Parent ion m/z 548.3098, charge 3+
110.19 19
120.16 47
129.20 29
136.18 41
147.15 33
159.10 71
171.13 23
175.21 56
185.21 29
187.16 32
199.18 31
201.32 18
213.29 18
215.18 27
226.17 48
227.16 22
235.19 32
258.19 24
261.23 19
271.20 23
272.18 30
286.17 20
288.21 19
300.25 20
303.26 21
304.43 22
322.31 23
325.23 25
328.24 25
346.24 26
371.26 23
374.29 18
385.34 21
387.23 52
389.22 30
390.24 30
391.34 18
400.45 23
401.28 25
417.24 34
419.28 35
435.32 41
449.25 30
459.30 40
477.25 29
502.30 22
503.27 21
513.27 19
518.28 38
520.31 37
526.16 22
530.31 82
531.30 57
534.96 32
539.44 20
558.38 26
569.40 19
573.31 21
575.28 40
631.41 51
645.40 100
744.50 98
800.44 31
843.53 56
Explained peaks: 147.15 = y1 +K | 346.24 = y3 +QA | 459.30 = y4 +I | 558.38 = y5 +V | 645.40 = y6 +S | 744.50 = y7 +V | 843.53 = y8 +V | 534.96 = y10(2+) +PQ | 175.21 = b2 +SS | 389.22 = b4 +TL | 575.28 = b5 +W | 800.44 = b7 +PQ | 328.24 = y3-H2O | 258.19 = b3-H2O | 371.26 = b4-H2O | 159.10 = imm(W)
ID: SSTLWPQVVSVIQAK
Confidence: very strong
Elemental formula: C75H123N19O22; Mass error: -0.9 ppm; Backbone bonds with an ion: 10 of 14; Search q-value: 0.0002; Observed mass: 1641.908 Da; Residues the ladder does not order: T3-L4, P6-Q7, Q13-A14

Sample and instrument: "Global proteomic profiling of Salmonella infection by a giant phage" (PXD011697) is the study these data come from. The sample originates from Salmonella phage SPN3US. Sample conditions: material: cells; medium: M9CA medium with glucose. Protein cleavage by trypsin. MS used: Orbitrap Fusion Lumos. Expect fragment mass errors of up to 0.5 m/z.